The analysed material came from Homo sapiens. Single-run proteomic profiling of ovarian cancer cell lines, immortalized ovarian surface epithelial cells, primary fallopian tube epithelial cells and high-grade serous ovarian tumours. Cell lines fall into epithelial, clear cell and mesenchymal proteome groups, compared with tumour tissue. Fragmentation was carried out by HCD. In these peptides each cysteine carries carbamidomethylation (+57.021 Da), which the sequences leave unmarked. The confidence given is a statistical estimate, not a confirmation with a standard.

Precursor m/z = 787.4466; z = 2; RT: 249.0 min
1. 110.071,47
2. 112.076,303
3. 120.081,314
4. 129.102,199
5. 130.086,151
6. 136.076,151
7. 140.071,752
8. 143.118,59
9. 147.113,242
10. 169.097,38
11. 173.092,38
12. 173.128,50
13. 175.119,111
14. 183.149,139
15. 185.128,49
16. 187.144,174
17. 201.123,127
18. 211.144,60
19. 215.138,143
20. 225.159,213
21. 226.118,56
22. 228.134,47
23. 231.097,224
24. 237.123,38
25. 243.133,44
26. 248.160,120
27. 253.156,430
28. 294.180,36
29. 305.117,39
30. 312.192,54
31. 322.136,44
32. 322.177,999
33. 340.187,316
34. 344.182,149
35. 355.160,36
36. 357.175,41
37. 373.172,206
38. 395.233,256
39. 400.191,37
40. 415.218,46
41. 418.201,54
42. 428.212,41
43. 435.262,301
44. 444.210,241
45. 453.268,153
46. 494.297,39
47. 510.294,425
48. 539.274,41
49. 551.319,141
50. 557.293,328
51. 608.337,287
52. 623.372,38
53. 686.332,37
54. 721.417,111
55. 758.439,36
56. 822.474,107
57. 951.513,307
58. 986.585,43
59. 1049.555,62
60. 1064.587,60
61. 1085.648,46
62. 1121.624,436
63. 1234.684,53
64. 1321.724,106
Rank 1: [+42.0106]-PLSLGIETLGGVFTK
Confidence: 99%
Could also be: none
Modifications: acetylation on the N-terminus
Error: +1.5 ppm
Cleavages seen: 14 of 14
Source protein: Stress-70 protein, mitochondrial (HSPA9, P38646)
Species: Homo sapiens
Precursor neutral mass: 1572.879 Da
Residues the ladder does not order: none
Labelled peaks: y1 (147.113) | y2 (248.160) | y3 (395.233) | y4 (494.297) | y5 (551.319) | y6 (608.337) | y7 (721.417) | y8 (822.474) | y9 (951.513) | y10 (1064.587) | y11 (1121.624) | y12 (1234.684) | y13 (1321.724) | b1 (140.071) | b2 (253.156) | b3 (340.187) | b4 (453.268) | b5 (510.294) | b6 (623.372) | y1-H2O (129.102) | y1-NH3 (130.086) | b3-H2O (322.177) | b4-H2O (435.262) | a1 (112.076) | a2 (225.159) | a3 (312.192) | internal-LS-CO (173.128) | internal-TL-CO (187.144) | internal-LS (201.123) | internal-TL (215.138) | internal-LGG (228.134) | internal-ET (231.097) | internal-IE (243.133) | internal-IET (344.182) | imm F (120.081)